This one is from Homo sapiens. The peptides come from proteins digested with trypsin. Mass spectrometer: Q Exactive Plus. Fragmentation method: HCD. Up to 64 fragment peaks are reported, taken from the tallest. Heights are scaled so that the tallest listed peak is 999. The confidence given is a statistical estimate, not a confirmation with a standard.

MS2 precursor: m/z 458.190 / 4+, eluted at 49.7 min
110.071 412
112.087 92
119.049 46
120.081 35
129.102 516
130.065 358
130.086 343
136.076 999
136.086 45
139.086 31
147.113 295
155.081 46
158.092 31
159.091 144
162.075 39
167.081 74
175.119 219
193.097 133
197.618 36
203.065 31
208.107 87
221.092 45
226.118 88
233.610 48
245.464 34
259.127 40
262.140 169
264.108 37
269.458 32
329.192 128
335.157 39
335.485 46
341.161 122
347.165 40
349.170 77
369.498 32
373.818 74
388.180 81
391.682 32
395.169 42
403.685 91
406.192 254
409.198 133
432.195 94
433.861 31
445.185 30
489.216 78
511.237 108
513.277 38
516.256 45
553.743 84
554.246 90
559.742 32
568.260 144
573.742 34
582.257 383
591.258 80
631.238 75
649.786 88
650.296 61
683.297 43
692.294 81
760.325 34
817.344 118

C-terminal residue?
Lysine, K.

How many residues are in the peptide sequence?
Residue count: 16.

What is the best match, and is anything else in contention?
HGRDS(ph)RDGWGGYGSDK (secure)

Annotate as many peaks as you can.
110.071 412 imm. H
112.087 92 imm. R-NH3
119.049 46 unknown
120.081 35 unknown
129.102 516 y1-H2O
130.065 358 unknown
130.086 343 y1-NH3
136.076 999 imm. Y
136.086 45 unknown
139.086 31 unknown
147.113 295 y1
155.081 46 unknown
158.092 31 unknown
159.091 144 imm. W
162.075 39 unknown
167.081 74 unknown
175.119 219 unknown
193.097 133 int. GY-CO
197.618 36 unknown
203.065 31 int. SD
208.107 87 unknown
221.092 45 int. GY
226.118 88 unknown
233.610 48 b4^2
245.464 34 unknown
259.127 40 unknown
262.140 169 y2
264.108 37 unknown
269.458 32 unknown
329.192 128 unknown
335.157 39 unknown
335.485 46 unknown
341.161 122 unknown
347.165 40 unknown
349.170 77 y3
369.498 32 unknown
373.818 74 unknown
388.180 81 y4-H2O
391.682 32 unknown
395.169 42 unknown
403.685 91 b7-H3PO4^2
406.192 254 y4
409.198 133 unknown
432.195 94 b8-H3PO4^2
433.861 31 unknown
445.185 30 unknown
489.216 78 unknown
511.237 108 unknown
513.277 38 unknown
516.256 45 unknown
553.743 84 b10-H3PO4^2
554.246 90 b10-H3PO4^2 isotope
559.742 32 unknown
568.260 144 unknown
573.742 34 unknown
582.257 383 b11-H3PO4^2
591.258 80 unknown
631.238 75 b11^2
649.786 88 unknown
650.296 61 unknown
683.297 43 y7
692.294 81 b13-H3PO4^2
760.325 34 unknown
817.344 118 unknown

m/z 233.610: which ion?
At m/z 233.610: b4^2, corresponding to the first 4 residues (HGRD), charge 2+.

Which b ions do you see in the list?
b4 and b11.

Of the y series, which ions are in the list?
y1, y2, y3, y4 and y7.

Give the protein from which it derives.
Scaffold attachment factor B1 (SAFB, Q15424), residues 790 to 805; number of other genes with the same peptide: 1.